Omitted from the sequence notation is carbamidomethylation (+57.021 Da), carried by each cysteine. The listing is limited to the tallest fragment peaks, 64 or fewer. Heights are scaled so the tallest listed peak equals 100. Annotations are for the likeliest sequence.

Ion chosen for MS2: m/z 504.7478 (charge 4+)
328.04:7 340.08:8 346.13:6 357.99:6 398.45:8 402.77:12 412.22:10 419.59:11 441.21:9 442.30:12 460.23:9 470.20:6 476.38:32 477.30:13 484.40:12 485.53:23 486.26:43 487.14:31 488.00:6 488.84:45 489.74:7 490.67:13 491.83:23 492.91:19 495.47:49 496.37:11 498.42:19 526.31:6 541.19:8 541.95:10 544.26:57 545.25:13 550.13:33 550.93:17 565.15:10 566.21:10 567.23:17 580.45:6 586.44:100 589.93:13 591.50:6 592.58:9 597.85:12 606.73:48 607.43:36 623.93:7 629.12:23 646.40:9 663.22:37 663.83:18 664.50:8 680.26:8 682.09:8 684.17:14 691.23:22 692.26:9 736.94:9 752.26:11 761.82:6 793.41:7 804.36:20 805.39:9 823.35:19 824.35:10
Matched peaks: 544.26 = y4; 691.23 = y5; 346.13 = y5(2+); 804.36 = y6; 589.93 = y9(2+); 646.40 = y10(2+); 682.09 = y11(2+); 761.82 = y12(2+); 586.44 = y14(3+); 550.13 = b9(2+); 606.73 = b10(2+); 663.22 = b11(2+); 736.94 = b12(2+); 526.31 = y4-18; 545.25 = y4 M+1; 692.26 = y5 M+1; 805.39 = y6 M+1
First choice: MKPHCAICTLLM(+15.99)PYHK
Confidence: 99%
Modifications: oxidation on M12
Elemental formula: C88H142N24O22S4
Theoretical neutral mass: 2014.9613 Da
Error: +0.4 ppm
Matched intensity: 36%
Bond coverage: 9 of 15
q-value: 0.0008
Observed mass: 2014.962 Da

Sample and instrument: Experimental condition: run type: standard; material: synthetic tryptic peptide pool. Recorded with CID fragmentation (instrument: Orbitrap Fusion ETD). Fragments were measured at unit resolution, so match them within 0.5 m/z. Sample: chemically synthesised peptides.